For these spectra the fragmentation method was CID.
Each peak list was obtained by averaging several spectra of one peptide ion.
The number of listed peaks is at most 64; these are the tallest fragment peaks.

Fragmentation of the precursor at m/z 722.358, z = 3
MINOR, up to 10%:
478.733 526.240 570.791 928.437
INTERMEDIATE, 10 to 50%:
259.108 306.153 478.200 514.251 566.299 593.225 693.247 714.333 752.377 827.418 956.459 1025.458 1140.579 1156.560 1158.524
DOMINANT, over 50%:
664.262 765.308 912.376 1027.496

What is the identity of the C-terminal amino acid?
It is arginine (R).

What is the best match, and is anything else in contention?
1) VPYAPEGLEAIIFTADGDMR - secure

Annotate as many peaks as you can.
306.153: y2; 478.200: y4; 526.240: int(PEGLE); 593.225: y5; 664.262: y6; 714.333: b7; 765.308: y7; 827.418: b8; 912.376: y8; 956.459: b9; 1025.458: y9; 1027.496: b10; 1140.579: b11